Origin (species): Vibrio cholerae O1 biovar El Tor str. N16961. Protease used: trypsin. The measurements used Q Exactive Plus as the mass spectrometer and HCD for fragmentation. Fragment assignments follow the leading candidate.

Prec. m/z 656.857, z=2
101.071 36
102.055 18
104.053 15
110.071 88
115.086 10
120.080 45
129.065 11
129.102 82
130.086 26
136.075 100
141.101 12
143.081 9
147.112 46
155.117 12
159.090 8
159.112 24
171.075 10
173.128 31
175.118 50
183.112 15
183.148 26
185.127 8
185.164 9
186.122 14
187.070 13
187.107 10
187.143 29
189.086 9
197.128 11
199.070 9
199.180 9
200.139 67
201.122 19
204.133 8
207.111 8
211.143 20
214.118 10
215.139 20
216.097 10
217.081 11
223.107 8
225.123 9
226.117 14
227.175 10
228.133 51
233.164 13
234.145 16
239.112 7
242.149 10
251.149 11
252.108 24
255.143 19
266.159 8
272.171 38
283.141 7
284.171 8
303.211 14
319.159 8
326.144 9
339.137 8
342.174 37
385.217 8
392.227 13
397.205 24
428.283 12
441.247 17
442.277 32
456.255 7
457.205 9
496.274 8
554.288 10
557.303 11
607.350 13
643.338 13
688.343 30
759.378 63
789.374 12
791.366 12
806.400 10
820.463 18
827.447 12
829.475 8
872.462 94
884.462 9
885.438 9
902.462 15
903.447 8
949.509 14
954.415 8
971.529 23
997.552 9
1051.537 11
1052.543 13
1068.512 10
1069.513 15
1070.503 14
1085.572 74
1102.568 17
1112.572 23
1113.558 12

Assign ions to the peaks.
104.053 Imm-M | 175.118 y1 | 200.139 a2 | 228.133 b2 | 255.143 y2-NH3 | 272.171 y2 | 342.174 b3 | 441.247 b4 | 442.277 y4 | 557.303 y5 | 607.350 b6-H2O | 688.343 y6 | 759.378 y7 | 872.462 y8 | 971.529 y9 | 1085.572 y10

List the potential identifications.
NINVLAMDAVPR
Confidence: secure
Competing matches: none

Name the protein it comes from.
NAD(P) transhydrogenase subunit alpha (VC_A0563, Q9KM26), residues 109 to 120.

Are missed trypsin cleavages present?
None present.

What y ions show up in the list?
y1, y2, y4, y5, y6, y7, y8, y9 and y10.